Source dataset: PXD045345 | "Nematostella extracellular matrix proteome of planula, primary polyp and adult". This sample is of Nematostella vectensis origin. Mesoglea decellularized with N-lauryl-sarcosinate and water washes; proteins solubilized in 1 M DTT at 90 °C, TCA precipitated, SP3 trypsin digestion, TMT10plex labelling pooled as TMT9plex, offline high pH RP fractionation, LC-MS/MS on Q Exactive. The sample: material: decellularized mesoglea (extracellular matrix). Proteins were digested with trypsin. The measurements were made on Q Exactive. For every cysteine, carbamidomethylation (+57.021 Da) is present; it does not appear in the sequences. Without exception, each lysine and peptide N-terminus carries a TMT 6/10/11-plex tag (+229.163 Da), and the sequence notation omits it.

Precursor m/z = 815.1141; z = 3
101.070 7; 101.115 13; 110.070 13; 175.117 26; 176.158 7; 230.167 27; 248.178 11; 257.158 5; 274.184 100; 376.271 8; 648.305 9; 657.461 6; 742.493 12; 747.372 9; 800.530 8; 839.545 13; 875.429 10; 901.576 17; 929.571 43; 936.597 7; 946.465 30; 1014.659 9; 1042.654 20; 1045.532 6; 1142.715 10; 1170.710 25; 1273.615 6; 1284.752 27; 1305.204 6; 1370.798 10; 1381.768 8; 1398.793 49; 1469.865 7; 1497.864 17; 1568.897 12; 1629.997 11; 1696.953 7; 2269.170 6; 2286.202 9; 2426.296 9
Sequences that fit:
1. VKNELQNNVAQVMQDVR (99%)
Calculated mass: 2442.3419 Da
Matched intensity: 79%
Backbone bonds with an ion: 12 of 16
Species: Nematostella vectensis
Neutral mass: 2442.320 Da
Ion assignments: 175.117 -> y1+ +R | 274.184 -> y2+ +V | 648.305 -> y5+ +MQD | 747.372 -> y6+ +V | 875.429 -> y7+ +Q | 946.465 -> y8+ +A | 1045.532 -> y9+ +V | 1273.615 -> y11+ +NN | 800.530 -> b3+ +VKN | 929.571 -> b4+ +E | 1042.654 -> b5+ +L | 1170.710 -> b6+ +Q | 1284.752 -> b7+ +N | 1398.793 -> b8+ +N | 1497.864 -> b9+ +V | 1568.897 -> b10+ +A | 1696.953 -> b11+ +Q | 257.158 -> y2-NH3+ | 1381.768 -> b8-NH3+ | 901.576 -> a4+ | 1014.659 -> a5+ | 1142.715 -> a6+ | 1370.798 -> a8+ | 1469.865 -> a9+ | 101.070 -> imm Q | 230.167 -> whole tag